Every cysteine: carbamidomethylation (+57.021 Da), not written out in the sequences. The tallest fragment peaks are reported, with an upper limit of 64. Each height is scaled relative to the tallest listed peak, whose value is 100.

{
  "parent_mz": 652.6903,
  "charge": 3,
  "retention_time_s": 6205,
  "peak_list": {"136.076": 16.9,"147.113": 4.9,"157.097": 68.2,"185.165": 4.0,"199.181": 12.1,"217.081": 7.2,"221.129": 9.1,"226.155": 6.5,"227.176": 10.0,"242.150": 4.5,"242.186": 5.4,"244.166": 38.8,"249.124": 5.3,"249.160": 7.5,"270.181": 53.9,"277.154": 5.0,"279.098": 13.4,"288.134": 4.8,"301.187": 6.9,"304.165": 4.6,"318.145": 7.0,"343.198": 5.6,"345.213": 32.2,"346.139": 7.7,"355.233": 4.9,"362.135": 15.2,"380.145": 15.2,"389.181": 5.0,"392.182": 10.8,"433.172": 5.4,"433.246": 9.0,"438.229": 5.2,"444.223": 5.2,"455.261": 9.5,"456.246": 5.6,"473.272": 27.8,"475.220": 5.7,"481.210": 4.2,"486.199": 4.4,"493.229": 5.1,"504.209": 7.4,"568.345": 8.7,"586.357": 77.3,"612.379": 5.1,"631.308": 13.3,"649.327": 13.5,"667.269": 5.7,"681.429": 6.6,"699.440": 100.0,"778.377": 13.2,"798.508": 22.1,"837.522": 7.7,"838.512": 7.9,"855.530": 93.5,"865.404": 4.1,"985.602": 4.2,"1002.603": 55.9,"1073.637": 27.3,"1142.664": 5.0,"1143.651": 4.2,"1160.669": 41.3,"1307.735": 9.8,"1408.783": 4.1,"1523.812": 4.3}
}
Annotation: 147.113 = y1; 244.166 = y2; 345.213 = y3; 473.272 = y4; 586.357 = y5; 699.440 = y6; 798.508 = y7; 855.530 = y8; 1002.603 = y9; 1073.637 = y10; 1160.669 = y11; 1307.735 = y12; 1408.783 = y13; 1523.812 = y14; 157.097 = b1; 270.181 = b2; 433.246 = b3; 226.155 = y2-H2O; 455.261 = y4-H2O; 456.246 = y4-NH3; 568.345 = y5-H2O; 681.429 = y6-H2O; 837.522 = y8-H2O; 1142.664 = y11-H2O; 1143.651 = y11-NH3; 631.308 = b5-H2O; 778.377 = b6-H2O; 865.404 = b7-H2O; 242.186 = a2; 199.181 = internal IL-CO; 217.081 = internal DT; 221.129 = internal TF-CO; 227.176 = internal IL; 242.150 = internal LQ; 249.124 = internal TF; 249.160 = internal LY-CO; 277.154 = internal LY; 279.098 = internal YD; 304.165 = internal FGV; 343.198 = internal LQT; 355.233 = internal ILQ; 362.135 = internal YDT-H2O; 380.145 = internal YDT; 392.182 = internal LYD; 493.229 = internal LYDT; 136.076 = immonium Y
Peptide: [Carbamyl]-LLYDTFSAFGVILQTPK (99%)
Error: +4.4 ppm | Backbone bonds with an ion: 16 of 16 | Protein match: Splicing factor 3B subunit 4 (SF3B4, Q15427) | Organism: Homo sapiens | Precursor neutral mass: 1955.049 Da

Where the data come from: The sample was taken from Homo sapiens. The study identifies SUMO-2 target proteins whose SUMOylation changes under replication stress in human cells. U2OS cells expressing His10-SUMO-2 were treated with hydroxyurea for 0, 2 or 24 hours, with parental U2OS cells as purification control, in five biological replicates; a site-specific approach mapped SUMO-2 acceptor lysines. Experimental condition: strain: U2OS; treatment: hydroxyurea; time: 2 h; extract: His10-SUMO-2 conjugate purification (denaturing). Cleavage enzyme: trypsin. The fragmentation method was HCD.